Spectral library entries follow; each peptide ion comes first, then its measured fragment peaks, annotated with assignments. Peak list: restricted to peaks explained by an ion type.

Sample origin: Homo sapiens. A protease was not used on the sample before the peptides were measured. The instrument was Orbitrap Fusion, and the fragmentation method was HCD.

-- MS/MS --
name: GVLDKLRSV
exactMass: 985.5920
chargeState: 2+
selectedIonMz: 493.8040
830.509 ... 385 y7
813.487 ... 21 y7-NH3
812.498 ... 22 y7-H2O
717.425 ... 559 y6
700.403 ... 44 y6-NH3
699.415 ... 23 y6-H2O
602.399 ... 452 y5
585.373 ... 45 y5-NH3
513.313 ... 28 int DKLR
484.797 ... 29 precursor-H2O²⁺
474.304 ... 264 y4
470.296 ... 23 int LDKL
465.293 ... 24 y8²⁺
435.264 ... 19 b8²⁺
415.759 ... 289 y7²⁺
406.754 ... 23 y7-H2O²⁺
398.288 ... 30 int KLR
391.748 ... 39 b7²⁺
385.209 ... 27 b4
361.220 ... 99 y3
359.217 ... 71 y6²⁺
357.215 ... 37 a4
344.193 ... 29 y3-NH3
301.703 ... 51 y5²⁺
293.190 ... 26 y5-NH3²⁺
270.181 ... 40 b3
244.129 ... 69 int DK
229.119 ... 40 int LD
213.160 ... 20 int VL
205.118 ... 28 y2
201.124 ... 37 int LD-CO
185.165 ... 35 int VL-CO
157.097 ... 216 b2
129.102 ... 1000 a2
118.086 ... 20 y1
112.087 ... 27 R-NH3 immonium
86.096 ... 696 L/I immonium
84.081 ... 102 K-NH3 immonium
Conf.: 99%